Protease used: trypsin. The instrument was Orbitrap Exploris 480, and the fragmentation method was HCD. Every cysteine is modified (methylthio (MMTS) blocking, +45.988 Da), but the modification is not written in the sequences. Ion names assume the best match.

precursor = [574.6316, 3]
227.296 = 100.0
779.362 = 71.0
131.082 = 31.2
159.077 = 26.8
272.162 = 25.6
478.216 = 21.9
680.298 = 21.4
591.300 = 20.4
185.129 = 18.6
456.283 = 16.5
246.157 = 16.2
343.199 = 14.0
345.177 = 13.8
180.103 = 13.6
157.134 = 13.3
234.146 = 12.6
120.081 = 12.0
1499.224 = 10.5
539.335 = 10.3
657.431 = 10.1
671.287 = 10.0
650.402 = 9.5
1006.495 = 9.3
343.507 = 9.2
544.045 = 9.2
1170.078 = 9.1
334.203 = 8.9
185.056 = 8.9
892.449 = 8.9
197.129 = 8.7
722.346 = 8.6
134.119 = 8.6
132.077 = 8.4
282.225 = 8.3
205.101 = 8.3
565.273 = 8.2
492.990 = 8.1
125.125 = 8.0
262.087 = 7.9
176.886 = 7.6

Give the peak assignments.
131.082: a2, 157.134: internal AL-CO, 159.077: b2, 185.129: internal AL, 234.146: y2, 262.087: internal M[Oxidation]N, 272.162: b3, 343.199: b4, 345.177: y3-H2O, 456.283: b5, 478.216: y4, 591.300: y5, 722.346: y6, 779.362: y7, 892.449: y8, 1006.495: y9

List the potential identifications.
1) SALAILM[Oxidation]NLGMIDESK - 0.99

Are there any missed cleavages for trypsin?
Missed sites: 0.

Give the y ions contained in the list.
y2, y4, y5, y6, y7, y8 and y9.